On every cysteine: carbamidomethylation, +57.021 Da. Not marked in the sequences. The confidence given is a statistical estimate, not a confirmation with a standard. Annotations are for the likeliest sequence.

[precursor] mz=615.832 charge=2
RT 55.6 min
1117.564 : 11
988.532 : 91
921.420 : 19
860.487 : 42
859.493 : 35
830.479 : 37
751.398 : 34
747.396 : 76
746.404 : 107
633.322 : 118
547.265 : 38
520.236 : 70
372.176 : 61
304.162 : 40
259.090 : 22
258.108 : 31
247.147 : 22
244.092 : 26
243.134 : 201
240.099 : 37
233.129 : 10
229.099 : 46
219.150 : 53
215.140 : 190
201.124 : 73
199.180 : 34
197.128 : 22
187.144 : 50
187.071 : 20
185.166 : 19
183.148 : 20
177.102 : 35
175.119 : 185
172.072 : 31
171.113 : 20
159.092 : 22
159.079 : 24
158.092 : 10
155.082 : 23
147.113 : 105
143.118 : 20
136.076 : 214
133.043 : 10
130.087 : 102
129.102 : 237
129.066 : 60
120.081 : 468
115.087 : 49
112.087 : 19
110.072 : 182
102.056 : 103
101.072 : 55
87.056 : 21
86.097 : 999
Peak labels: imm(L/I) = 86.097, imm(E) = 102.056, imm(R-NH3) = 112.087, y(1)-NH3 = 158.092, y(1) = 175.119, internal-LS = 201.124, a(2) = 215.140, b(2) = 243.134, internal-EE = 259.090, y(2) = 304.162, b(3) = 372.176, y(4) = 520.236, y(5) = 633.322, y(6) = 746.404, y(7) = 859.493, y(8) = 988.532, y(9) = 1117.564
Best match: IEELLLSEER
ID confidence: 0.50
Alternative assignments: IEELLISEER, 0.50
Mass alone cannot separate the I and L versions.
Precursor neutral mass: 1229.649 Da

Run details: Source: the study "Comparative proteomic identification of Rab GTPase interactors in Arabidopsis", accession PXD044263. This sample is of Arabidopsis thaliana origin. Liquid-grown seedling roots treated with NAA; DTSSP crosslinking, microsome solubilisation in CHAPS, anti-GFP magnetic bead co-IP; short SDS-PAGE, in-gel trypsin digestion; C18 nanoLC 60 min gradient, Q Exactive HF, top-12 HCD. Digestion protease: trypsin.